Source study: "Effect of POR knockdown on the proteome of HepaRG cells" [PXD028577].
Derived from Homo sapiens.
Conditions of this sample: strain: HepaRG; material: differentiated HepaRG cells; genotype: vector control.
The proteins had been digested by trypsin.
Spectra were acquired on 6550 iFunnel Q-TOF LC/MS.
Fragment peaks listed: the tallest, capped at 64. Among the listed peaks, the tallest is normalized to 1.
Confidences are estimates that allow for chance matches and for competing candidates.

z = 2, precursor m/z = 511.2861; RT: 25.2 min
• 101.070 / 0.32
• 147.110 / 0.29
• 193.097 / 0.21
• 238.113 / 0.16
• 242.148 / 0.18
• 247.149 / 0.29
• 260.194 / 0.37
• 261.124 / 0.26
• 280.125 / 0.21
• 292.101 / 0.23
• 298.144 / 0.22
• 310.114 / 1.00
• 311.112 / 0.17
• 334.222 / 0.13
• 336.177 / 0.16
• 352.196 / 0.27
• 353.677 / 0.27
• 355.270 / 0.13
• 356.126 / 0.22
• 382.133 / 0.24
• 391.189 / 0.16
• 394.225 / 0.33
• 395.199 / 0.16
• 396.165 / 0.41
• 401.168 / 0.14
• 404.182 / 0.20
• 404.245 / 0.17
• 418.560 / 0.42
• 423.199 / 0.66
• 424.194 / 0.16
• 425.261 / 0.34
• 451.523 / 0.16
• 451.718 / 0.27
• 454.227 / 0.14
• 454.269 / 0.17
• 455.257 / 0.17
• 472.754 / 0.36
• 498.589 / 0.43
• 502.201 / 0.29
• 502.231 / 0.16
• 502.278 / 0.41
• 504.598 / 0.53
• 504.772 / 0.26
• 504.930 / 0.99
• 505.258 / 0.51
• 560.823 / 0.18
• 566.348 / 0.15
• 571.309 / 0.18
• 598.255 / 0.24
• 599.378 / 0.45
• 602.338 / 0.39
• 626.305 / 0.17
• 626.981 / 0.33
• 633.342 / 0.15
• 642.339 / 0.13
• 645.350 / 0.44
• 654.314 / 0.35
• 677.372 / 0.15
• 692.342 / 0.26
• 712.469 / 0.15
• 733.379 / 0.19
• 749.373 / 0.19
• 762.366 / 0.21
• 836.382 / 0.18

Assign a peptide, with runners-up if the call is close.
DGHLPIEIK [very strong, 98%]

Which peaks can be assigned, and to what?
y1 at 147.110 | y2 at 260.194 | b3-H2O at 292.101 | b3 at 310.114 | b4 at 423.199 | y7 2+ at 425.261 | b5-H2O at 502.231 | p-H2O 2+ at 502.278 | y5 at 599.378 | b6 at 633.342 | y6 at 712.469 | b7 at 762.366

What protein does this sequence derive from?
Nicotinamide phosphoribosyltransferase (NAMPT, P43490), residues 109 to 117.

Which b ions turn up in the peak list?
b3, b4, b6 and b7.